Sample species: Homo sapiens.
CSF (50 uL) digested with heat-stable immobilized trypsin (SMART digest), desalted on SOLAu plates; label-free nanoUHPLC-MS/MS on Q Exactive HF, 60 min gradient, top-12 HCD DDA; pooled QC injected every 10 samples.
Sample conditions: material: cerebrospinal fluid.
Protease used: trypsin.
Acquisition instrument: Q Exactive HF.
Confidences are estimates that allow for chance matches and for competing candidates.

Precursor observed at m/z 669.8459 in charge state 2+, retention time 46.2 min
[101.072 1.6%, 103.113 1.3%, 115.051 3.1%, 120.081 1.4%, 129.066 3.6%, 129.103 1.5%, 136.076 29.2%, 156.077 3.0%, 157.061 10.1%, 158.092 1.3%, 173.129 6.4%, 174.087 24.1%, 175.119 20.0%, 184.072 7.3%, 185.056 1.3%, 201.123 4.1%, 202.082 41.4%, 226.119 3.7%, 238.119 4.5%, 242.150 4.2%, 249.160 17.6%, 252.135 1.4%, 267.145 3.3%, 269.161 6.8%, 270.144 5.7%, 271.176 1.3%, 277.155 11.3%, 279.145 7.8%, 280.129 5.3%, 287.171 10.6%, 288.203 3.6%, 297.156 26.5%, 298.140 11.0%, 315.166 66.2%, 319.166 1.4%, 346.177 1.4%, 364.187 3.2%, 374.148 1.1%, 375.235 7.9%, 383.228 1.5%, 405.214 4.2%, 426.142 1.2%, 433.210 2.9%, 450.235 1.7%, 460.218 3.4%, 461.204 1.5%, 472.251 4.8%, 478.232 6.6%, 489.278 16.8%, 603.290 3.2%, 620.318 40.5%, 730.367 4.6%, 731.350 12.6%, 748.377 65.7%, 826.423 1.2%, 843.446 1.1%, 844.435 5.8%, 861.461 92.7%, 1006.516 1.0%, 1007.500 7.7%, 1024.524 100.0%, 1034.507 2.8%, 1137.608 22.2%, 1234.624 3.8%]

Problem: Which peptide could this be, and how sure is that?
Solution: NSLYLQMNSLR (confidence 0.99)

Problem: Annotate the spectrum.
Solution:
mz,ion
101.072,immonium Q
136.076,immonium Y
158.092,y1-17
173.129,int(SL-28)
174.087,a2
175.119,y1
184.072,b2-18
185.056,b2-17
201.123,int(SL)
202.082,b2
242.150,int(LQ)
249.160,int(LY-28)
271.176,y2-17
277.155,int(LY)
287.171,a3
288.203,y2
297.156,b3-18
298.140,b3-17
315.166,b3
346.177,int(SLY-18)
364.187,int(SLY)
374.148,int(QMN)
375.235,y3
405.214,int(YLQ)
450.235,a4
460.218,b4-18
461.204,b4-17
472.251,y4-17
478.232,b4
489.278,y4
603.290,y5-17
620.318,y5
730.367,y6-18
731.350,y6-17
748.377,y6
843.446,y7-18
844.435,y7-17
861.461,y7
1006.516,y8-18
1007.500,y8-17
1024.524,y8
1137.608,y9